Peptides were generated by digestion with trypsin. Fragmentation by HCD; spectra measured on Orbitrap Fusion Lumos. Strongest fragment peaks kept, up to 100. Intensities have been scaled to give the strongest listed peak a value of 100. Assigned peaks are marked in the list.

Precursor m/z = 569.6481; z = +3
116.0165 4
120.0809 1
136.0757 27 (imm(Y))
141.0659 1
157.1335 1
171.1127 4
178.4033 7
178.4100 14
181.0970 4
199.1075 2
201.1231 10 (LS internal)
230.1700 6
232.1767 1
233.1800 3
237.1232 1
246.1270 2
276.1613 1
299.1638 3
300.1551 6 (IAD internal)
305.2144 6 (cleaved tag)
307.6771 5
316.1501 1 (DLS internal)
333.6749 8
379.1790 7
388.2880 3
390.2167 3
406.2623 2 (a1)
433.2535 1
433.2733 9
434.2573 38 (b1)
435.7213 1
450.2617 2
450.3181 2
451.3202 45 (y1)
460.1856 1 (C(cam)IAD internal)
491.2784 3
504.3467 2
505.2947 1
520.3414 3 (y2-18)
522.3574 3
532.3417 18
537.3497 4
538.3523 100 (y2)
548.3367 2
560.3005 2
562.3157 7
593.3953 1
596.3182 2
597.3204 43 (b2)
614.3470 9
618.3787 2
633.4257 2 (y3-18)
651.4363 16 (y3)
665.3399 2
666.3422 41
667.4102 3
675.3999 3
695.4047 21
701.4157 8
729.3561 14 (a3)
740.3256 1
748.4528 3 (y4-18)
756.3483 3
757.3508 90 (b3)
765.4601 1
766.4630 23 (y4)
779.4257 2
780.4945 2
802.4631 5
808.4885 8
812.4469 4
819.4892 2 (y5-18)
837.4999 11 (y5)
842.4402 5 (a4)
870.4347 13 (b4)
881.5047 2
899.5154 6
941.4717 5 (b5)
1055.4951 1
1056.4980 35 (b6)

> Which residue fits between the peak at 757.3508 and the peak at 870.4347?
With a residue mass of 113.0841, leucine or isoleucine (L/I) matches the gap of 113.0839.

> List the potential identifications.
(tmtpro)-EYC(cam)IADLSK(tmtpro)
Match confidence: 0.99